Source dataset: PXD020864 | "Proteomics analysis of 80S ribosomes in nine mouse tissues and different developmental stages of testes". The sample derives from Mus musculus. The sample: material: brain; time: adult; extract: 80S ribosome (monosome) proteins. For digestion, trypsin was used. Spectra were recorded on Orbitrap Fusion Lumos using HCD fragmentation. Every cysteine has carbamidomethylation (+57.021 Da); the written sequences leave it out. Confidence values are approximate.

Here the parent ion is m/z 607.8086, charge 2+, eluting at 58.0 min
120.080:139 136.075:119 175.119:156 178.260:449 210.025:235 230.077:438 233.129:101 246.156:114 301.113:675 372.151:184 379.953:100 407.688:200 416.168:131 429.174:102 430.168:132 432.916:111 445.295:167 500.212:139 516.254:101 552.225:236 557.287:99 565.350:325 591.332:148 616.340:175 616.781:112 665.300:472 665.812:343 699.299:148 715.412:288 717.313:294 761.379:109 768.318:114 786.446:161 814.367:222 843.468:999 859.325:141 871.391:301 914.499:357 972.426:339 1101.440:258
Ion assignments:
| m/z | ion |
|---|---|
| 175.119 | y1 |
| 230.077 | b2 |
| 246.156 | y2 |
| 301.113 | b3 |
| 372.151 | b4 |
| 429.174 | b5 |
| 500.212 | b6 |
| 616.340 | y5 |
| 715.412 | y6 |
| 786.446 | y7 |
| 843.468 | y8 |
| 914.499 | y9 |
Likeliest peptide: [Carbamyl]-GEAAGAVQELAR
Probability correct: 90%
Molecular formula: C49H83N17O19
Error: -2.0 ppm
Bond coverage: 8 of 11
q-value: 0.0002
Precursor neutral mass: 1213.603 Da
Residues the ladder does not order: G1-E2, Q8-L10